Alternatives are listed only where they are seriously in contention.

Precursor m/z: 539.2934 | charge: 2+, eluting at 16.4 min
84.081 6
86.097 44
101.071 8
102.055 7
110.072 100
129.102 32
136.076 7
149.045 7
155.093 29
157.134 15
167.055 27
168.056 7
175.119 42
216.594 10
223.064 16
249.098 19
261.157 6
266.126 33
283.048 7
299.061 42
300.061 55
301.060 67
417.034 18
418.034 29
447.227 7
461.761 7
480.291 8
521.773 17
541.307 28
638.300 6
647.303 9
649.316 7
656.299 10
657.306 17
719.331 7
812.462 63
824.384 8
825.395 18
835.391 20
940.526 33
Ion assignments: 175.119 is y1, 541.307 is y5, 812.462 is y8, 940.526 is y9, 266.126 is b2, 461.761 is y9-H2O 2+, 249.098 is b2-NH3, 86.097 is imm(L/I), 101.071 is imm(Q), 110.072 is imm(H)
Peptide candidates:
  HQGLTPPTAR - probable, 90%
Calculated monoisotopic mass: 1076.5727 Da
Backbone bonds with an ion: 4 of 9
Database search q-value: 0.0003
From protein: Creatininase (FRAAL5874, Q0RDH0)
Residues: 212-221
Taxon: Frankia alni
Neutral mass: 1076.572 Da
Residues the ladder does not order: G3-T5, P6-A9

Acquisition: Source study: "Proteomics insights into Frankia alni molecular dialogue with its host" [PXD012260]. Species sampled: Frankia alni ACN14a. Enzyme used for proteolysis: trypsin. Instrument used: Q Exactive.